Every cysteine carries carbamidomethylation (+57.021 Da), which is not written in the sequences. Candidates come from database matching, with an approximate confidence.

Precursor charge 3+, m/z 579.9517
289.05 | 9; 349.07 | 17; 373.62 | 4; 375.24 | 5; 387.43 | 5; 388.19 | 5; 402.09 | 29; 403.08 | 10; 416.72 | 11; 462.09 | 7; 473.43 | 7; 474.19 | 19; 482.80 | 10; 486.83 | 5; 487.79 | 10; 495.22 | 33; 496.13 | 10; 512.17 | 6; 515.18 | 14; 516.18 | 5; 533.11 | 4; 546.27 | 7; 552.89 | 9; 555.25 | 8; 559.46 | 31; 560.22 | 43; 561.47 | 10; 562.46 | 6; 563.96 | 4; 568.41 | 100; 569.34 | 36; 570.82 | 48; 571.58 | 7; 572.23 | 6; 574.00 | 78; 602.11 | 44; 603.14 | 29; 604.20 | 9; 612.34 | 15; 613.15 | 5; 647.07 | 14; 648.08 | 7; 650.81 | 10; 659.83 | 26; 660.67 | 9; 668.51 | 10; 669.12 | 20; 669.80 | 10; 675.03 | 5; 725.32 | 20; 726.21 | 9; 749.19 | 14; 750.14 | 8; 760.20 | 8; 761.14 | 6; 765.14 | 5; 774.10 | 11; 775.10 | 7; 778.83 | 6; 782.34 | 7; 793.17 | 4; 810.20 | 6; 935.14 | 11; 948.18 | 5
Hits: {"HM(+15.99)EGFGVNTFSLINR": "99%"}
Formula: C76H116N22O23S
Monoisotopic mass: 1736.8304 Da
Error: +1.6 ppm
Neutral mass: 1736.833 Da
Stretches of unproven order: H1-G6, N8-T9
Annotation: 289.05 -> y2 | 387.43 -> b7^2 | 402.09 -> y3 | 403.08 -> y3+i | 416.72 -> y7-H2O^2 | 482.80 -> y8^2 | 495.22 -> b9^2 | 515.18 -> y4 | 516.18 -> y4+i | 559.46 -> b10-H2O^2 | 568.41 -> b10^2 | 574.00 -> p-H2O^3 | 602.11 -> y5 | 612.34 -> b11^2 | 647.07 -> a6 | 659.83 -> b12-H2O^2 | 669.12 -> b12^2 | 675.03 -> b6 | 725.32 -> b13^2 | 749.19 -> y6 | 750.14 -> y6+i | 774.10 -> b7 | 775.10 -> b7+i | 782.34 -> b14^2

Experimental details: Proteins were subjected to digestion with trypsin. Fragmentation method: CID. Fragment masses are of low resolution, good to about 0.5 m/z.